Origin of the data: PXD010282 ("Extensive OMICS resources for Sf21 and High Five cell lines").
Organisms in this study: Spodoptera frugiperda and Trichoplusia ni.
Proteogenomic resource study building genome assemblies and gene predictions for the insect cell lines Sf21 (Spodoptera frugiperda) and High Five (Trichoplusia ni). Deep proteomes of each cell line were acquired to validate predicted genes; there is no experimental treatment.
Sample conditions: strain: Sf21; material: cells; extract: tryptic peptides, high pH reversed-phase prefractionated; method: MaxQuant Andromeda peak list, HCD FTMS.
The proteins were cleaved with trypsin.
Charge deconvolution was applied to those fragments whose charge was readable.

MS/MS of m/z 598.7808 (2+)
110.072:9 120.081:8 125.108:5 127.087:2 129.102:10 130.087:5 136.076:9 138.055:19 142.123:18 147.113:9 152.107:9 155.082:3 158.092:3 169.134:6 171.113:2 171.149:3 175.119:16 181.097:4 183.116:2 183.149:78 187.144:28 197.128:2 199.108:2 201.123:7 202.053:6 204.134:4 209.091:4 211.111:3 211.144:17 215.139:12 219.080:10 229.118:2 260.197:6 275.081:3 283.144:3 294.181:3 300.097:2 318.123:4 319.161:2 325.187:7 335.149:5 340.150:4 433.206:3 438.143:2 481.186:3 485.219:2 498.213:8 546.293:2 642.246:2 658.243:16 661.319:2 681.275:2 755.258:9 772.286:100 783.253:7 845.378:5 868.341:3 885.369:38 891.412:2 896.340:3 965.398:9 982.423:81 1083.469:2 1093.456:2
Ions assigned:
m/z 175.12: y1
m/z 335.15: y2
m/z 498.21: y3
m/z 658.24: y4
m/z 772.29: y5
m/z 885.37: y6
m/z 982.42: y7
m/z 1083.47: y8
m/z 215.14: b2
m/z 158.09: y1-NH3
m/z 318.12: y2-NH3
m/z 481.19: y3-NH3
m/z 755.26: y5-NH3
m/z 868.34: y6-NH3
m/z 965.40: y7-NH3
m/z 197.13: b2-H2O
m/z 294.18: b3-H2O
m/z 845.38: b7-NH3
m/z 187.14: a2
m/z 171.11: int(TP-CO)
m/z 181.10: int(TP-H2O)
m/z 183.15: int(PI-CO)
m/z 199.11: int(TP)
m/z 211.14: int(PI)
m/z 275.08: int(NC(cam))
m/z 325.19: int(PIN)
m/z 438.14: int(NC(cam)Y)
m/z 485.22: int(PINC(cam))
m/z 136.08: imm Y
Best match: LTPINC(cam)YC(cam)R (99%)
Modifications: carbamidomethylation on C6 and carbamidomethylation on C8
Elemental formula: C50H81N15O15S2
Mass error: -0.6 ppm
Explained intensity: 72%
Bonds covered: 8 of 8
Stretches of unproven order: none